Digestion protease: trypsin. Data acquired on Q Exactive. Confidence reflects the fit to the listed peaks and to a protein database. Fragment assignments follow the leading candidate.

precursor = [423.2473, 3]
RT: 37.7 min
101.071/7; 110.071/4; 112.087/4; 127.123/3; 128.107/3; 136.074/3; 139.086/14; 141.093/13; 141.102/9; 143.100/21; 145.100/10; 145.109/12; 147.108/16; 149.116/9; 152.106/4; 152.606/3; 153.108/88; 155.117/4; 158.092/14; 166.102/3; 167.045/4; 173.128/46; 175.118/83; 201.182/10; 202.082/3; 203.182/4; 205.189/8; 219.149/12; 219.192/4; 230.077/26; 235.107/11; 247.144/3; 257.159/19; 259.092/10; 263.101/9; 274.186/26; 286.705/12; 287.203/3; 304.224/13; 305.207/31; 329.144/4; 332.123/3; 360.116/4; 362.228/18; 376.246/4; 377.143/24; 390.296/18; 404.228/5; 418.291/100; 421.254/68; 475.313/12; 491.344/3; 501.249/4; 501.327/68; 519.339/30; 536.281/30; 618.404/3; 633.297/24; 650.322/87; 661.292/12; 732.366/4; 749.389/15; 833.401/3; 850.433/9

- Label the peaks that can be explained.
  175.118 → y1
274.186 → y2
421.254 → y3
536.281 → y4
650.322 → y5
749.389 → y6
850.433 → y7
418.291 → b1
519.339 → b2
618.404 → b3
158.092 → y1-NH3
257.159 → y2-NH3
404.228 → y3-NH3
633.297 → y5-NH3
732.366 → y6-NH3
833.401 → y7-NH3
501.327 → b2-H2O
390.296 → a1
491.344 → a2
202.082 → ND-CO internal
219.149 → FV-CO internal
230.077 → ND internal
235.107 → DF-CO internal
247.144 → FV internal
263.101 → DF internal
329.144 → VND internal
377.143 → NDF internal
112.087 → immonium R-NH3

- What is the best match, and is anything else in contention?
  #1 [+304.2054]-LTVNDFVR - firm, 99%

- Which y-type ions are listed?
  y1, y2, y3, y4, y5, y6 and y7.

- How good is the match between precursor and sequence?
  We calculate m/z 423.2486, so the error is -3.0 ppm.

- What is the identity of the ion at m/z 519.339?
  m/z 519.339 is b2: the first 2 residues (LT), charge 1+.

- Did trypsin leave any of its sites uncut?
  Missed sites: 0.